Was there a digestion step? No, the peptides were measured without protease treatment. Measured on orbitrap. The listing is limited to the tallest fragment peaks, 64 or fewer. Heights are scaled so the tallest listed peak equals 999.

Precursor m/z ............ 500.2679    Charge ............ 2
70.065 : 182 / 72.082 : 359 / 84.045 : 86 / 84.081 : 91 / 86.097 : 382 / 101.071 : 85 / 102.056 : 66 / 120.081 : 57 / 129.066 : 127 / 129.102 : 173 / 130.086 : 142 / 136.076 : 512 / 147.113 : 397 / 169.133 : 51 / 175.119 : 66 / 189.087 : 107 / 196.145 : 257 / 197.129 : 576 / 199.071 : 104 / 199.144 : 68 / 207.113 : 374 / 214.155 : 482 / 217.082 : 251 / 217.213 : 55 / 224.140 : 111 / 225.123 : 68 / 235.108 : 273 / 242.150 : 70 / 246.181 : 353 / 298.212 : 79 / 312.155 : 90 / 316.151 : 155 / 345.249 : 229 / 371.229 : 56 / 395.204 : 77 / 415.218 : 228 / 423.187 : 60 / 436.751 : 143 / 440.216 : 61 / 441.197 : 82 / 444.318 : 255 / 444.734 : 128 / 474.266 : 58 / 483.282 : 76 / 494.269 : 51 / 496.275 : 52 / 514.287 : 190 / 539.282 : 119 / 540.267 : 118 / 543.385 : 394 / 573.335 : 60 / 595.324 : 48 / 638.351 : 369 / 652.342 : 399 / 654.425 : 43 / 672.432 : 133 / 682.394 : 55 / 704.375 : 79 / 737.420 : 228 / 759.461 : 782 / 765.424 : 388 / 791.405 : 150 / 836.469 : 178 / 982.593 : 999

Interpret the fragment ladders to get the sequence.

For the precursor at m/z 500.2679 in charge state 2+, the neutral mass is 998.521 Da.

y series, reading in from the C-terminus, initial value water plus a proton (19.018):
y1 175.119: +156.101 = R
y3 395.204: +220.085 = a gap consistent with G + Y
y4 494.269: +99.065 = V
y5 595.324: +101.055 = T
y6 652.342: +57.018 = G
y7 765.424: +113.082 = L/I
y8 836.469: +71.045 = A
Delta (MH+ - last y): 163.06 = Y

These steps get as far as YALGTV{220.085}R, leaving the gaps open. Any L could be I.

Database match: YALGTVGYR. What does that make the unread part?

GY weighs 220.085, for the gap of 220.085.
The whole peptide comes to 998.519 Da, against 998.521 measured.

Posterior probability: 0.99
Explained peaks: 175.119 = y1+ | 395.204 = y3+ | 494.269 = y4+ | 595.324 = y5+ | 652.342 = y6+ | 765.424 = y7+ | 836.469 = y8+ | 235.108 = b2+ | 207.113 = a2+ | 371.229 = internal LGTV | 72.082 = imm. V | 86.097 = imm. L/I | 136.076 = imm. Y
Probable co-eluting peptide: QISEVVVVK (2+), giving 147.113 = y1+ | 242.150 = b2+ | 246.181 = y2+ | 345.249 = y3+ | 444.318 = y4+ | 543.385 = y5+ | 672.432 = y6+ | 759.461 = y7+